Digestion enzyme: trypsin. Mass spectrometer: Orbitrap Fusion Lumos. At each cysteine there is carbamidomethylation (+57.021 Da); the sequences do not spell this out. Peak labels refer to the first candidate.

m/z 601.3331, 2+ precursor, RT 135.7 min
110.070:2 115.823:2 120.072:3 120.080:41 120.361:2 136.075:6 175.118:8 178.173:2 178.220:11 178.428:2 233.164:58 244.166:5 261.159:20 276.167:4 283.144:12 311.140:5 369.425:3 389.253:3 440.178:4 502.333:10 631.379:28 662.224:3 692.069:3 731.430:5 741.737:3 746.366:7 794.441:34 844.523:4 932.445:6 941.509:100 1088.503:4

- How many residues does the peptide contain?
  The peptide has 9 residues.

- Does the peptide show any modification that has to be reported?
  None to report.

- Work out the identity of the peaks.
  120.080 imm F | 136.075 imm Y | 175.118 y1 | 233.164 a2 | 261.159 b2 | 276.167 y2 | 283.144 internal-FY-28 | 311.140 internal-FY | 389.253 y3 | 440.178 internal-FYE | 502.333 y4 | 631.379 y5 | 794.441 y6 | 941.509 y7

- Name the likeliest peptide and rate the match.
  1. FIFYELLTR	99%

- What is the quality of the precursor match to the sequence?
  The expected m/z is 601.3344, making the error -2.2 ppm.

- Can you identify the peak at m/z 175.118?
  The signal at m/z 175.118 corresponds to y1, namely the last residue (R), charge 1+.